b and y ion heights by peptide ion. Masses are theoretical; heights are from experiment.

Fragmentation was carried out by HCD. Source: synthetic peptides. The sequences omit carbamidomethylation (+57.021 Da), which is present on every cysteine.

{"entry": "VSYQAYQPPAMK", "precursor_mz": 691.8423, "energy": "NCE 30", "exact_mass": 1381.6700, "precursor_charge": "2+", "moz": [147.1128, 187.1077, 278.1533, 350.1711, 446.2432, 478.2296, 543.2960, 549.2667, 671.3545, 834.4178, 905.4550, 1033.5135, 1034.4941], "I": [12, 8, 3, 2, 8, 4, 100, 3, 8, 28, 34, 14, 8], "ann": ["y1", "b2", "y2", "b3", "y4", "b4", "y5", "b5", "y6", "y7", "y8", "y9", "b9"]}

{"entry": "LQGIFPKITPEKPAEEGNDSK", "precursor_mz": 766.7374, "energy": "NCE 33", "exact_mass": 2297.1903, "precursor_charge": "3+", "moz": [147.1128, 234.1448, 242.1499, 299.1714, 349.1718, 412.2554, 463.2147, 473.7093, 520.2361, 537.7567, 559.3239, 649.2787, 650.8044, 701.3282, 757.8703, 778.3214, 821.9178, 849.3585, 870.4442, 897.5557, 943.9783, 946.4113, 998.6033, 1000.5204, 1029.0311, 1074.5062, 1224.6987, 1300.6016, 1401.6492, 1514.7333], "I": [19, 44, 60, 72, 5, 5, 3, 35, 21, 8, 3, 14, 12, 6, 6, 17, 7, 19, 57, 6, 21, 100, 8, 4, 37, 8, 4, 29, 18, 8], "ann": ["y1", "y2", "b2", "b3", "y3", "b4", "y4", "y9++", "y5", "y10++", "b5", "y6", "y12++", "y13++", "y14++", "y7", "y15++", "y8", "y16++", "b8", "y17++", "y9", "b9", "y18++", "y19++", "y10", "b11", "y12", "y13", "y14"]}

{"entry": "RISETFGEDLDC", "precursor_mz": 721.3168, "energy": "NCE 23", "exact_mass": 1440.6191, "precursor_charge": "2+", "moz": [179.0485, 270.1924, 294.0754, 357.2245, 396.2060, 407.1595, 460.7273, 486.2671, 518.2407, 522.1865, 574.7828, 587.3148, 632.2962, 651.2290, 708.2505, 734.3832, 791.4046, 855.3189, 920.4472, 956.3666, 1035.4741, 1085.4092, 1148.5582, 1172.4412, 1263.5852], "I": [87, 5, 100, 4, 1, 11, 3, 14, 10, 11, 4, 19, 5, 2, 10, 40, 11, 8, 36, 3, 55, 1, 67, 1, 69], "ann": ["y1", "b2", "y2", "b3", "b7++", "y3", "b8++", "b4", "b9++", "y4", "b10++", "b5", "b11++", "y5", "y6", "b6", "b7", "y7", "b8", "y8", "b9", "y9", "b10", "y10", "b11"]}

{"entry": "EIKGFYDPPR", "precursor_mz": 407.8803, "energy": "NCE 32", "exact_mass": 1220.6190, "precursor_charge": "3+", "moz": [175.1190, 185.1159, 242.6293, 272.1717, 369.2245, 371.2289, 428.2504, 484.2514, 490.2534, 524.2609, 575.3188, 647.3148, 851.4046, 853.4091], "I": [36, 13, 1, 31, 100, 1, 2, 4, 1, 1, 2, 1, 1, 1], "ann": ["y1", "y3++", "y4++", "y2", "y3", "b3", "b4", "y4", "y8++", "b9++", "b5", "y5", "y7", "b7"]}

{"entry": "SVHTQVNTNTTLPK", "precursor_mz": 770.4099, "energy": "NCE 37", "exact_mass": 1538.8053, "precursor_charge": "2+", "moz": [147.1128, 187.1077, 244.1656, 324.1666, 357.2496, 425.2143, 434.2196, 458.2973, 491.2411, 541.7649, 553.2729, 559.3450, 652.3413, 673.3879, 677.3597, 766.3842, 774.4356, 867.4319, 888.4785, 981.4749, 987.5469, 1082.5225, 1115.6055, 1183.5702, 1216.6532, 1296.6543, 1353.7122], "I": [23, 1, 100, 35, 8, 16, 2, 4, 1, 3, 16, 3, 16, 3, 4, 9, 3, 5, 6, 5, 5, 3, 4, 3, 6, 1, 1], "ann": ["y1", "b2", "y2", "b3", "y3", "b4", "b8++", "y4", "b9++", "b10++", "b5", "y5", "b6", "y6", "y12++", "b7", "y7", "b8", "y8", "b9", "y9", "b10", "y10", "b11", "y11", "b12", "y12"]}

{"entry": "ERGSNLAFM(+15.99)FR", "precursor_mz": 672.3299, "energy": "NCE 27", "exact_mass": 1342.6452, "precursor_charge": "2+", "moz": [175.1190, 286.1510, 322.1874, 438.2221, 469.2228, 511.7398, 544.2474, 607.8086, 616.2912, 657.3315, 687.3283, 728.3686, 800.4124, 875.4370, 914.4553, 1022.4724, 1058.5088, 1169.5408], "I": [23, 21, 7, 2, 3, 7, 5, 100, 11, 16, 18, 23, 5, 13, 7, 12, 23, 7], "ann": ["y1", "b2", "y2", "b8++", "y3", "b9++", "b5", "y10++", "y4", "b6", "y5", "b7", "y6", "b8", "y7", "b9", "y9", "b10"]}